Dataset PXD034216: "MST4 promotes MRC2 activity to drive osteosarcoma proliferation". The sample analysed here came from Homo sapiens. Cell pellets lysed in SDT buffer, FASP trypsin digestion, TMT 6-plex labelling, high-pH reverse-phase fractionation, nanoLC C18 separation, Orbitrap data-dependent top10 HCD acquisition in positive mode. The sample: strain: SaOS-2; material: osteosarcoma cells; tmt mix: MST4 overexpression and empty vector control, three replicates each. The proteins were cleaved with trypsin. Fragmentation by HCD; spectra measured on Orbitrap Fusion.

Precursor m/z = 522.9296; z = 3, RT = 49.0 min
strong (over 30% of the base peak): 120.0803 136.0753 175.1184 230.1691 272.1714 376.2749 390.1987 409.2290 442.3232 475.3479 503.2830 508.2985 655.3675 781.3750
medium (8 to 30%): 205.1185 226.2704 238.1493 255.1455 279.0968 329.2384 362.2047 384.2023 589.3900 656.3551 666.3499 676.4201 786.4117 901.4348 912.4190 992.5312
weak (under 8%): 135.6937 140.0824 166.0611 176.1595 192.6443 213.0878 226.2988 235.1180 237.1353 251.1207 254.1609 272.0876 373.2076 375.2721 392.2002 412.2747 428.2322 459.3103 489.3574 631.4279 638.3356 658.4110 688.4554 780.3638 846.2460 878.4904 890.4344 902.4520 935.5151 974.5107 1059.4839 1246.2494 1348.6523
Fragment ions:
120.0803 Imm-F
136.0753 Imm-Y
175.1184 y1
205.1185 y3++
230.1691 whole tag
235.1180 internal HP
237.1353 internal VH
254.1609 y2-H2O
255.1455 y2-NH3
272.1714 y2
279.0968 internal YD
362.2047 a1
384.2023 internal FVH
390.1987 b1
392.2002 y3-NH3
409.2290 y3
503.2830 b2
508.2985 y4
638.3356 y5-NH3
655.3675 y5
666.3499 b3
781.3750 b4
786.4117 y6
901.4348 y7
912.4190 b5
1059.4839 b6
Ranking: {"(+229.16)-C(+57.02)IYDMFVHPR": "near certain, 99%"}
Elemental formula: C68[13C]4H108N17[15N]O17S2 | Calculated monoisotopic mass: 1565.7686 Da | Precursor error: -1.0 ppm | Share of listed intensity explained: 64% | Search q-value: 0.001 | Organism: Homo sapiens | Neutral mass: 1565.767 Da | Order not shown by the fragments: none